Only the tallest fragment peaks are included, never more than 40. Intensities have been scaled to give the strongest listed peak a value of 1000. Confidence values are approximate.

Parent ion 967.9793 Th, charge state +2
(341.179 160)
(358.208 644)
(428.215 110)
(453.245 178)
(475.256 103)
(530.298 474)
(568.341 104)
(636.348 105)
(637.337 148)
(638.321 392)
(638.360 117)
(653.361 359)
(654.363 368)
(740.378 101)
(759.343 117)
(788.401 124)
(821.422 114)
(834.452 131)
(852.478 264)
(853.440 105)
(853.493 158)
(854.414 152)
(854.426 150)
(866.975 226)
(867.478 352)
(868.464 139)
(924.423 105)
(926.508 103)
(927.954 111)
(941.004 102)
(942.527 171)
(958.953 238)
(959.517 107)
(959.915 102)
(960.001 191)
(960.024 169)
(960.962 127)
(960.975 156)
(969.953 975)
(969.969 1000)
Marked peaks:
358.208 → y3
568.341 → y5
853.440 → y8
475.256 → b4
638.321 → b5
341.179 → y3-NH3
Proposed sequence: DFVLYTVDENGNPIPNK 90%
Modified residues: none | Formula: C87H131N21O29 | Monoisotopic mass: 1933.9422 Da | Mass error: +1.0 ppm | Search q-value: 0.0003 | Observed mass: 1933.944 Da | Order taken from the database: D1-L4, T6-E9, N10-N12, P13-I14, P15-K17

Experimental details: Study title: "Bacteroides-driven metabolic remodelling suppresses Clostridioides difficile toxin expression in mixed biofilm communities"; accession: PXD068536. The sample under study is from Phocaeicola dorei CL02T00C15. The study asks how Bacteroides species change Clostridioides difficile toxin expression in mixed biofilms. Proteomics compares Phocaeicola (Bacteroides) dorei biofilms grown alone with biofilms co-cultured with C. difficile, three biological replicates each. Experimental condition: strain: CL02T00C15; medium: SAB+ broth. Protein cleavage by trypsin. Acquisition was done on timsTOF Pro.